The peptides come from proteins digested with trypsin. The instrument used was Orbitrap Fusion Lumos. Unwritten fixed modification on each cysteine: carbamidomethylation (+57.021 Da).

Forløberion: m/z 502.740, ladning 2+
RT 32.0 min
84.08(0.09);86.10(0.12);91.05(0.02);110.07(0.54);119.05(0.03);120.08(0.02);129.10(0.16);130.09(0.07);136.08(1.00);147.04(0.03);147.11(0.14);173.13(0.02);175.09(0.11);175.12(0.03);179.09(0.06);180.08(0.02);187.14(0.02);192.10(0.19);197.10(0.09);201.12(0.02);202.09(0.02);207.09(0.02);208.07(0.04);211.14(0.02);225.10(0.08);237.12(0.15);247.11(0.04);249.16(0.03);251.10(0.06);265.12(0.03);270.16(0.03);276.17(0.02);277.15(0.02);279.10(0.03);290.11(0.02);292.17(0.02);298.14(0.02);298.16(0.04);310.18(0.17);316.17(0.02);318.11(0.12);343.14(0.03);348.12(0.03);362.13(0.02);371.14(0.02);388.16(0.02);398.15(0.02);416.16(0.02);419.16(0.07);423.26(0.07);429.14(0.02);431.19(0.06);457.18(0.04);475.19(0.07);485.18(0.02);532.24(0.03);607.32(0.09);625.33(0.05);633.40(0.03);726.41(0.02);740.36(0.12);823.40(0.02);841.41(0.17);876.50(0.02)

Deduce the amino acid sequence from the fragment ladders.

Neutral precursor mass: 1003.465 Da, from m/z 502.740 at charge 2+.

y-ion series, C-terminus onward, starting at 19.018 (water plus a proton):
y1 147.11: +128.09 = K
y2 310.18: +163.07 = Y
y3 423.26: +113.08 = L/I
y? 625.33: +202.07 = a gap consistent with A + M, or D + S
y? 740.36: +115.03 = D
y? 841.41: +101.05 = T
From the last y ion up to MH+: 163.06 = Y

Result: YTD[202.07]LYK, incomplete where a mass is shown. Read L as L or I.

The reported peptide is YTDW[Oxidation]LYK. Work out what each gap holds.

The gap of 202.07 is W[Oxidation], calculated 202.074.
The whole peptide comes to 1003.465 Da, against 1003.465 measured.

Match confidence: highly likely
Explained peaks:
mz,ion
136.08,Y immonium
310.18,y2
841.41,y6
129.10,y1-H2O
237.12,a2
147.11,y1
740.36,y5
86.10,L/I immonium
318.11,internal DW[Oxidation]
84.08,K-NH3 immonium
607.32,y4-H2O
423.26,y3
130.09,y1-NH3
419.16,internal TDW[Oxidation]
431.19,internal DW[Oxidation]L
625.33,y4
247.11,b2-H2O
265.12,b2
249.16,internal LY-CO
532.24,internal TDW[Oxidation]L
292.17,y2-H2O
823.40,y6-H2O
316.17,internal W[Oxidation]L
362.13,b3-H2O
290.11,internal DW[Oxidation]-CO
277.15,internal LY